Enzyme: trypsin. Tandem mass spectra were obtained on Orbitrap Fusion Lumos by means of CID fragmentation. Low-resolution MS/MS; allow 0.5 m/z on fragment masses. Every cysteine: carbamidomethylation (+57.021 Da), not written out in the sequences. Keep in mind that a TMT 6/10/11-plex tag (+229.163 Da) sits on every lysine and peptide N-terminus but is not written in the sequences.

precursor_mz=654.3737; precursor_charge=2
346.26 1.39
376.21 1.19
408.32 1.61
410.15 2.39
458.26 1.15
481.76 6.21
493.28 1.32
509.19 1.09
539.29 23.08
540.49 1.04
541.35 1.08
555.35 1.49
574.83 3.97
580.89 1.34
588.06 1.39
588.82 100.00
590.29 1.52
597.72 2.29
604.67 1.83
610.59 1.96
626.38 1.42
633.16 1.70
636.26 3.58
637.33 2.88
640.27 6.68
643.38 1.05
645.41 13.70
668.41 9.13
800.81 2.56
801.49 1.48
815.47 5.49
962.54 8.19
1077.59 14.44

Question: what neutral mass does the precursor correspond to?
From (m/z − 1.00728) × 2 we get 1306.733 Da.

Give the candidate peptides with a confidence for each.
DLPIFFDVL (very high, 99%)

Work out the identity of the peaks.
b7 (1077.59), prec-H2O++ (645.41), b4 (668.41), b6 (962.54), y5 (640.27), b5 (815.47)

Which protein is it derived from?
Transmembrane glycoprotein NMB (Gpnmb, Q6P7C7), residues 258 to 266.

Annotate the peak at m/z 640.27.
m/z: 640.27 | Ion: y5 | Description: the last 5 residues (FFDVL), charge 1+

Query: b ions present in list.
b4, b5, b6 and b7.

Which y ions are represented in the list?
y5.